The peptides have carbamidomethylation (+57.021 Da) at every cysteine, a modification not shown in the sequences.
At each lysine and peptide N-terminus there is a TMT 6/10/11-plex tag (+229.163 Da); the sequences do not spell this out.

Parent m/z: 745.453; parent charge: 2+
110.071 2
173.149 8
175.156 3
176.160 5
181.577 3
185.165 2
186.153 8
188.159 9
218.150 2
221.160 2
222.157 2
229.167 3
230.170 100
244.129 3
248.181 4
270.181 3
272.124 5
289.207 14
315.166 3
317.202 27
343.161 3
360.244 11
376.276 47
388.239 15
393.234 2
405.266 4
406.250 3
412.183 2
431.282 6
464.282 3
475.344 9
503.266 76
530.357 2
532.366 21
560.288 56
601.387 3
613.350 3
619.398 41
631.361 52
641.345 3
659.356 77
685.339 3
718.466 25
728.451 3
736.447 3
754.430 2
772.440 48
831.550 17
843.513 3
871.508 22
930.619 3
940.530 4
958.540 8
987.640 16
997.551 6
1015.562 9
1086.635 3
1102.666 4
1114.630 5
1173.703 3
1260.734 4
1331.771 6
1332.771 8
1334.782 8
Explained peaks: 230.170: tag ion, 659.356: b5, 503.266: b3, 560.288: b4, 631.361: a5, 772.440: b6, 376.276: y1, 619.398: y4, 317.202: b1, 718.466: y5, 871.508: b7, 532.366: y3, 831.550: y6, 987.640: y8, 388.239: b2, 289.207: a1, 360.244: a2, 475.344: y2, 1015.562: b9, 958.540: b8, 997.551: b9-H2O, 1114.630: b10, 272.124: DGV internal, 1102.666: y9, 940.530: b8-H2O, 641.345: b5-H2O, 843.513: a7, 343.161: ADGV internal, 1173.703: y10, 244.129: VSG internal, 601.387: y4-H2O, 270.181: GVI internal, 1086.635: a10, 736.447: precursor-H2O^2, 930.619: y7, 754.430: b6-H2O
Top candidate: SADGVIVSGVK
How sure: 0.99
Modifications: only the fixed ones | Elemental formula: C60[13C]8H118N14[15N]2O20 | Calculated mass: 1488.8917 Da | Explained intensity: 87% | Bonds covered: 10 of 10 | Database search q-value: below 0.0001 | Source protein: Sorting nexin-6 (Snx6, Q6P8X1) | Location: 194-204 | Organism: Mus musculus | Stretches of unproven order: none

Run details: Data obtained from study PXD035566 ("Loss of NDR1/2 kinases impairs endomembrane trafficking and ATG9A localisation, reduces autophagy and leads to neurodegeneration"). The sample was taken from Mus musculus. The sample was digested using trypsin. The spectra come from Orbitrap Eclipse, and fragmentation was by HCD.